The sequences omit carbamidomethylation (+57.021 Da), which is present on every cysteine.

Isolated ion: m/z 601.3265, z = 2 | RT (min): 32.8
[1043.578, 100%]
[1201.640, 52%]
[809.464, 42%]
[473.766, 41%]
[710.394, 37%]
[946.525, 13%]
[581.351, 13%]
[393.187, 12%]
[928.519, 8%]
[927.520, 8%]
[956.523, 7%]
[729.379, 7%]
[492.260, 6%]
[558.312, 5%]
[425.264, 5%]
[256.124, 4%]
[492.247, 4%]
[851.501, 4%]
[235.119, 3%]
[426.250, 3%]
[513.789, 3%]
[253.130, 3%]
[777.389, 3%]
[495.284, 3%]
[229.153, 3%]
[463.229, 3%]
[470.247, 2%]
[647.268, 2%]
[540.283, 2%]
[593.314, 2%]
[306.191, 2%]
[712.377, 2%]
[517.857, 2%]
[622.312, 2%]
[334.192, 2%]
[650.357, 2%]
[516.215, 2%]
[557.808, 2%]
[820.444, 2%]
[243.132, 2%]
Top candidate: SAPHVEGVHLR (99%)
Calculated mass: 1200.6364 Da | Precursor mass error: +1.7 ppm | Bond coverage: 7 of 10 | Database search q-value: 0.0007 | Source protein: NAD-specific glutamate dehydrogenase GdhZ (gdhZ, A0A0H3C571) | Position in protein: 785-795 | Protein's organism: Caulobacter vibrioides | Specificity: one end was not made by the enzyme
Peak labels:
[1043.578, 100%] "y9"
[1201.640, 52%] "precursor"
[809.464, 42%] "y7"
[473.766, 41%] "y8++"
[710.394, 37%] "y6"
[946.525, 13%] "y8"
[581.351, 13%] "y5"
[393.187, 12%] "b4"
[928.519, 8%] "y8-H2O"
[927.520, 8%] "?"
[956.523, 7%] "?"
[729.379, 7%] "?"
[492.260, 6%] "b5"
[558.312, 5%] "?"
[425.264, 5%] "y3"
[256.124, 4%] "b3"
[492.247, 4%] "?"
[851.501, 4%] "?"
[235.119, 3%] "internal-PH"
[426.250, 3%] "?"
[513.789, 3%] "?"
[253.130, 3%] "?"
[777.389, 3%] "b8"
[495.284, 3%] "?"
[229.153, 3%] "?"
[463.229, 3%] "internal-PHVE"
[470.247, 2%] "?"
[647.268, 2%] "?"
[540.283, 2%] "?"
[593.314, 2%] "?"
[306.191, 2%] "?"
[712.377, 2%] "?"
[517.857, 2%] "?"
[622.312, 2%] "?"
[334.192, 2%] "?"
[650.357, 2%] "?"
[516.215, 2%] "?"
[557.808, 2%] "y10++"
[820.444, 2%] "?"
[243.132, 2%] "?"

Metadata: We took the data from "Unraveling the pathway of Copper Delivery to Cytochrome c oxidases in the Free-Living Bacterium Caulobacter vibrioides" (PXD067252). Taxon: Caulobacter vibrioides NA1000. Experimental condition: strain: NA1000; material: whole cells. Digestion: trypsin. Run on timsTOF Pro.